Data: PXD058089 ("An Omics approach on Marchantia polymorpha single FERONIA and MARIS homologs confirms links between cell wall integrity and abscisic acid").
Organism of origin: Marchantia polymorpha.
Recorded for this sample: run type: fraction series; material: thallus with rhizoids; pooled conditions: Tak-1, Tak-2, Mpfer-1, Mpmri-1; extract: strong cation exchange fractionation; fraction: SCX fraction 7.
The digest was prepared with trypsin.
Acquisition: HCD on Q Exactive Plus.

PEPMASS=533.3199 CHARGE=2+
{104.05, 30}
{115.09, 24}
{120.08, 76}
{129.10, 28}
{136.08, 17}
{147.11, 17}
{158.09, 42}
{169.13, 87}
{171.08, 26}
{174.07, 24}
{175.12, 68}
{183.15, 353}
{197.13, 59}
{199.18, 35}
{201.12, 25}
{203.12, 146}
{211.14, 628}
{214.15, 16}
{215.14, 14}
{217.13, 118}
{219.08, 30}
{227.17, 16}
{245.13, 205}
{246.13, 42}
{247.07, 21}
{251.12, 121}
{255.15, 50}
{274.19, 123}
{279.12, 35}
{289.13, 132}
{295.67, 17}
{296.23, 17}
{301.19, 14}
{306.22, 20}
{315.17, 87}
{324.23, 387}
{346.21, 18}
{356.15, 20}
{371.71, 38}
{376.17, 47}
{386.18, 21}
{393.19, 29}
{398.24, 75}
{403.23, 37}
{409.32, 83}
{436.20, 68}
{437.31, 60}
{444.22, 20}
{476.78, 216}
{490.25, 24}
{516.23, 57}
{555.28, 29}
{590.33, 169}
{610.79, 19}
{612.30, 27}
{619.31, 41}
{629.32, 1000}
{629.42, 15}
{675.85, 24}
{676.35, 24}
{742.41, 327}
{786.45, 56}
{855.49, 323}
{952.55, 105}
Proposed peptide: LPLLPEEVR
Assignment confidence: 99%
Other possibilities: none in contention
Matched intensity: 66%; Organism: Marchantia polymorpha
Marked peaks:
{104.05, 30} [?]
{115.09, 24} [?]
{120.08, 76} [?]
{129.10, 28} [?]
{136.08, 17} [?]
{147.11, 17} [?]
{158.09, 42} [y1-NH3]
{169.13, 87} [?]
{171.08, 26} [?]
{174.07, 24} [?]
{175.12, 68} [y1]
{183.15, 353} [a2]
{197.13, 59} [?]
{199.18, 35} [internal LL-CO]
{201.12, 25} [?]
{203.12, 146} [?]
{211.14, 628} [b2]
{214.15, 16} [?]
{215.14, 14} [?]
{217.13, 118} [?]
{219.08, 30} [?]
{227.17, 16} [internal LL]
{245.13, 205} [?]
{246.13, 42} [?]
{247.07, 21} [?]
{251.12, 121} [?]
{255.15, 50} [?]
{274.19, 123} [y2]
{279.12, 35} [?]
{289.13, 132} [?]
{295.67, 17} [?]
{296.23, 17} [a3]
{301.19, 14} [?]
{306.22, 20} [b3-H2O]
{315.17, 87} [y5^2]
{324.23, 387} [b3]
{346.21, 18} [?]
{356.15, 20} [internal PEE]
{371.71, 38} [y6^2]
{376.17, 47} [?]
{386.18, 21} [?]
{393.19, 29} [?]
{398.24, 75} [?]
{403.23, 37} [y3]
{409.32, 83} [a4]
{436.20, 68} [?]
{437.31, 60} [b4]
{444.22, 20} [?]
{476.78, 216} [y8^2]
{490.25, 24} [?]
{516.23, 57} [?]
{555.28, 29} [?]
{590.33, 169} [?]
{610.79, 19} [?]
{612.30, 27} [y5-NH3]
{619.31, 41} [?]
{629.32, 1000} [y5]
{629.42, 15} [?]
{675.85, 24} [?]
{676.35, 24} [?]
{742.41, 327} [y6]
{786.45, 56} [?]
{855.49, 323} [y7]
{952.55, 105} [y8]